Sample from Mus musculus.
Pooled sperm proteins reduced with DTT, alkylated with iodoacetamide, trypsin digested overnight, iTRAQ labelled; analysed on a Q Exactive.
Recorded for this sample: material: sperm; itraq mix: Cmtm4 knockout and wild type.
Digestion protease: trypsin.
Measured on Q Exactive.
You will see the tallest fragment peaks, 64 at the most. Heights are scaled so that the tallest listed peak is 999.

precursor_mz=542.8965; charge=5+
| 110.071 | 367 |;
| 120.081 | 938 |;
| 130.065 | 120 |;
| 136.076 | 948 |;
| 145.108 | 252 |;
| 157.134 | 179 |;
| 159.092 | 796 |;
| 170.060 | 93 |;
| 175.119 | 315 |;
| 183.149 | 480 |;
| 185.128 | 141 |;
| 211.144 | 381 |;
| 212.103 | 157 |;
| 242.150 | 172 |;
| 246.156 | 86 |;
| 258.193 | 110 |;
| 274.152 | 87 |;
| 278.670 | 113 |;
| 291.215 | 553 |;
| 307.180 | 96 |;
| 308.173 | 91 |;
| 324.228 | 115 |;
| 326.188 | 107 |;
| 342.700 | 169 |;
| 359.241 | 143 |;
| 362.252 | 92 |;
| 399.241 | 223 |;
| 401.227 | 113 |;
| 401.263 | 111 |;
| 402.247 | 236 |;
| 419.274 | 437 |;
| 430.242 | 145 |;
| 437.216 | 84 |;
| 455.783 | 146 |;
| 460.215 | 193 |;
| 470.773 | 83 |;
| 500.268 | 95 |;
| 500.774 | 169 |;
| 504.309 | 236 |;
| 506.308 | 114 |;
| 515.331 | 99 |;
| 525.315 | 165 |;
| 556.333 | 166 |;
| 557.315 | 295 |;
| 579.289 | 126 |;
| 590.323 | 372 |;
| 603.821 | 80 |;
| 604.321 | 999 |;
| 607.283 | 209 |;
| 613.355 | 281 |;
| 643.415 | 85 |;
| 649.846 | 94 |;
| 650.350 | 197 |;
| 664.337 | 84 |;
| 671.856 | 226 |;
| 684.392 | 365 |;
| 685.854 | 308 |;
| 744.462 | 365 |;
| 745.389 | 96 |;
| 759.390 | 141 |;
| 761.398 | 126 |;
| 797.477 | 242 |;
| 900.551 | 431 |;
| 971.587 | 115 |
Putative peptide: [+144.1021]-EEGFPIRPHYFWPLLAGHQK[+144.1021] (99%)
Precursor mass error: +1.4 ppm
Share of listed intensity explained: 68%
Source protein: Leucine-rich PPR motif-containing protein, mitochondrial (Lrpprc, Q6PB66)
Organism: Mus musculus
Peak identities: immonium H 110.071; immonium F 120.081; immonium Y 136.076; intact tag 145.108; int(LA-CO) 157.134; immonium W 159.092; int(PI-CO) 183.149; int(LA) 185.128; int(PI) 211.144; int(LAG) 242.150; a1+ 246.156; b1+ 274.152; y3++ 278.670; y1+ 291.215; y4++ 307.180; int(PLL) 324.228; y5++ 342.700; y6++ 399.241; y2-H2O+ 401.263; y2-NH3+ 402.247; y2+ 419.274; y7++ 455.783; b3+ 460.215; y8++ 504.309; y3+ 556.333; a4+ 579.289; b9++ 604.321; b4+ 607.283; y4+ 613.355; y5+ 684.392; b10++ 685.854; b11++ 759.390; y6+ 797.477